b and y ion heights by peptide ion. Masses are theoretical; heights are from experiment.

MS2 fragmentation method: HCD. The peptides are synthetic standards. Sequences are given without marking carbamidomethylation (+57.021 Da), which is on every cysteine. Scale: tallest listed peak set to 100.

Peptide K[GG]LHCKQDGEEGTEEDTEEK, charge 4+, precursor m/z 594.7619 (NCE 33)
147.113	16	y1
276.155	26	y2
391.211	6	b5 2+
405.198	16	y3
455.240	7	b6 2+
506.246	39	y4
512.753	17	b7 2+
541.264	10	b8 2+
605.785	37	b9 2+
621.273	58	y5
670.307	31	b10 2+
698.817	40	b11 2+
749.341	31	b12 2+
750.315	100	y6
813.862	12	b13 2+
879.358	44	y7

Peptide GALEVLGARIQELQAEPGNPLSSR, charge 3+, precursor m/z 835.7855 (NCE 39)
129.066	3	b2
175.119	11	y1
242.150	28	b3
262.151	4	y2
280.164	3	y5 2+
349.183	8	y3
371.193	23	b4
414.222	5	y8 2+
470.261	8	b5
559.320	28	y5
583.345	2	b6
640.366	2	b7
673.363	5	y6
730.384	9	y7
827.437	100	y8
867.505	12	b9
897.977	1	y16 2+
933.495	2	y17 2+
956.480	12	y9
962.006	18	y18 2+
980.589	5	b10
1018.548	13	y19 2+
1027.517	21	y10
1068.082	7	y20 2+
1108.647	7	b11
1132.603	5	y21 2+
1155.575	7	y11
1237.690	14	b12
1268.659	5	y12
1350.774	4	b13
1397.702	2	y13
1678.912	1	b16

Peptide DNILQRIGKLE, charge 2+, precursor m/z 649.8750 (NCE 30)
230.077	100	b2
261.145	19	y2
343.161	47	b3
389.239	5	y3
446.261	12	y4
456.245	10	b4
478.798	11	y8 2+
519.806	8	b9 2+
535.340	15	y9 2+
559.345	9	y5
576.348	69	b10 2+
584.304	9	b5
592.362	23	y10 2+
715.446	14	y6
740.405	23	b6
843.505	45	y7
853.489	24	b7
910.510	15	b8
956.589	64	y8
1038.605	25	b9
1069.673	12	y9

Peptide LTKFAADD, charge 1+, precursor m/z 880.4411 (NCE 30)
215.139	12	b2
320.109	9	y3
343.234	35	b3
490.302	100	b4
538.214	28	y5
561.340	49	b5
632.377	47	b6
666.309	62	y6
747.404	29	b7
767.357	18	y7